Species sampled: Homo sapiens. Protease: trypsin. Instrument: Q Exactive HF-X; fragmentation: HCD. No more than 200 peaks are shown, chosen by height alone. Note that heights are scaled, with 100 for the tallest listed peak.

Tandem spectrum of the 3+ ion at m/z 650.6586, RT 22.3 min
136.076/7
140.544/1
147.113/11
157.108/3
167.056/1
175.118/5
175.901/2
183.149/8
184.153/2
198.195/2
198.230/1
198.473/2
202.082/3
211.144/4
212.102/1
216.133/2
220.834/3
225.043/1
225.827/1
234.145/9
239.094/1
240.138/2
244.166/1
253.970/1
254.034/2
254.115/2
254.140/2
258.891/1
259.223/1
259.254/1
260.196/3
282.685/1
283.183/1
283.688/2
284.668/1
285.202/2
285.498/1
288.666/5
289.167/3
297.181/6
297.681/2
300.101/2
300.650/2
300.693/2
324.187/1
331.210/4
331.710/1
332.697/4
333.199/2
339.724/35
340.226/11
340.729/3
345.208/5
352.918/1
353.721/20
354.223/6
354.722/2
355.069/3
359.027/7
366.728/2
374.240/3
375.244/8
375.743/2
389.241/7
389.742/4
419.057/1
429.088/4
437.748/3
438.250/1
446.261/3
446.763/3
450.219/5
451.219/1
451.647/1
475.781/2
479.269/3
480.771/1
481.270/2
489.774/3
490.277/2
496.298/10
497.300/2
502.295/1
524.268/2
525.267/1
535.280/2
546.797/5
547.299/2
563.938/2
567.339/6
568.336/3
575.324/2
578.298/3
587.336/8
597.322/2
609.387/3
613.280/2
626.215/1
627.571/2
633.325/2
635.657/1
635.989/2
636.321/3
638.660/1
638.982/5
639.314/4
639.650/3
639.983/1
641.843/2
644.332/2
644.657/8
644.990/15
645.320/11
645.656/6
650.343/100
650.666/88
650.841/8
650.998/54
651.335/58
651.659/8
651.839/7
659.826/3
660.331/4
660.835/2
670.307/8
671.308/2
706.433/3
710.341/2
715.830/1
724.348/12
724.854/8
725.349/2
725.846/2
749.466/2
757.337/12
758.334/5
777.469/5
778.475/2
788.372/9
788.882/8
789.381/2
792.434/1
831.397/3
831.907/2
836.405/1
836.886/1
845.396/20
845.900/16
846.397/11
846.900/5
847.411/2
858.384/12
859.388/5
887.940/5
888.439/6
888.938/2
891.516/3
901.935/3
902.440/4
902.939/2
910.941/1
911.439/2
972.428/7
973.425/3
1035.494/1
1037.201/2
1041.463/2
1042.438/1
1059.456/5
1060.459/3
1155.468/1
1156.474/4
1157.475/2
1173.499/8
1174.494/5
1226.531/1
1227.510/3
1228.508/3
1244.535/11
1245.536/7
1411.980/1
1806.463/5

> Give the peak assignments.
147.113 is y1; 234.145 is y2; 450.219 is y4; 613.280 is y5; 670.307 is y6; 757.337 is y7; 858.384 is y8; 972.428 is y9; 1059.456 is y10; 1173.499 is y11; 1244.535 is y12; 285.202 is b2; 496.298 is b4; 297.181 is b5++; 706.433 is b6; 353.721 is b6++; 777.469 is b7; 389.241 is b7++; 891.516 is b8; 446.261 is b8++; 489.774 is b9++; 546.797 is b10++; 597.322 is b11++; 216.133 is y2-H2O; 1042.438 is y10-NH3; 1156.474 is y11-NH3; 1226.531 is y12-H2O; 1227.510 is y12-NH3; 888.439 is y17-H2O++; 479.269 is b4-NH3; 240.138 is b4-NH3++; 288.666 is b5-NH3++; 345.208 is b6-NH3++; 437.748 is b8-NH3++; 480.771 is b9-H2O++; 481.270 is b9-NH3++; 644.657 is prec-H2O+++; 644.990 is prec-NH3+++; 183.149 is PL-CO internal; 202.082 is NS internal; 211.144 is PL internal; 212.102 is PN internal; 136.076 is imm(Y); 184.153 is PL-CO internal isotope; 289.167 is b5-NH3++ isotope; 297.681 is b5++ isotope; 354.223 is b6++ isotope; 354.722 is b6++ 2nd isotope; 389.742 is b7++ isotope; 438.250 is b8-NH3++ isotope; 446.763 is b8++ isotope; 451.219 is y4 isotope; 490.277 is b9++ isotope; 497.300 is b4 isotope; 547.299 is b10++ isotope; 645.320 is prec-NH3+++ isotope; 645.656 is prec-NH3+++ 2nd isotope; 671.308 is y6 isotope; 758.334 is y7 isotope; 778.475 is b7 isotope; 859.388 is y8 isotope; 888.938 is y17-H2O++ isotope; 973.425 is y9 isotope; 1060.459 is y10 isotope; 1157.475 is y11-NH3 isotope; 1174.494 is y11 isotope; 1228.508 is y12-NH3 isotope; 1245.536 is y12 isotope

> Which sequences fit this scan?
RKPNPLANSNTSGYSESK (confidence 0.99)

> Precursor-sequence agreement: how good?
The calculated m/z comes out at 650.6607, for an error of -3.2 ppm.

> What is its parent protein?
E3 ubiquitin-protein ligase TRIP12 (TRIP12, Q14669), residues 798 to 815.

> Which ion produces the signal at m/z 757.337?
The peak at m/z 757.337 is assigned to y7, which represents the last 7 residues (SGYSESK), charge 1+.